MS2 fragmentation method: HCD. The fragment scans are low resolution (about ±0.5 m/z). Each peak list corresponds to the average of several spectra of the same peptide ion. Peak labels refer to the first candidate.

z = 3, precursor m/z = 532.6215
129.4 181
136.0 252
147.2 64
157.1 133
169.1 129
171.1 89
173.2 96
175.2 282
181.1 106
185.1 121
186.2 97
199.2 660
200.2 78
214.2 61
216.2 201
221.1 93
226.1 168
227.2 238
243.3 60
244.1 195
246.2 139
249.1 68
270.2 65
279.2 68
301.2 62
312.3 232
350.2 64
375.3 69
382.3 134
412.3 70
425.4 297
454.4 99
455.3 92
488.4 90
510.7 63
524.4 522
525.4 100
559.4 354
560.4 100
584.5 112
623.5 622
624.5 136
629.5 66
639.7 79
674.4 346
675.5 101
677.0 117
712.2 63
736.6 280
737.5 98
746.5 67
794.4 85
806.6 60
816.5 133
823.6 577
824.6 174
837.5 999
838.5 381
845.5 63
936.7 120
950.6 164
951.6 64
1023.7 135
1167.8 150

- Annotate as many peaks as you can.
  * 175.2 = y1 +R
* 312.3 = y2 +H
* 425.4 = y3 +L
* 524.4 = y4 +V
* 623.5 = y5 +V
* 736.6 = y6 +I
* 823.6 = y7 +S
* 936.7 = y8 +L
* 1023.7 = y9 +S
* 1167.8 = y11 +GS
* 584.5 = y11^2
* 677.0 = y13^2 +GQ
* 244.1 = b2 +NE
* 301.2 = b3 +G
* 806.6 = y7-NH3
* 226.1 = b2-H2O
* 227.2 = b2-NH3
* 216.2 = a2
* 525.4 = y4 iso1
* 624.5 = y5 iso1
* 737.5 = y6 iso1
* 824.6 = y7 iso1

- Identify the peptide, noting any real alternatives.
  NEGQGSSLSIVVLHR
Confidence: 99%

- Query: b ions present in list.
  b2 and b3.

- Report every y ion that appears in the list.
  y1, y2, y3, y4, y5, y6, y7, y8, y9, y11 and y13.

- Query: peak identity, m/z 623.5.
  Peak at m/z 623.5, assigned y5: the last 5 residues (VVLHR), charge 1+.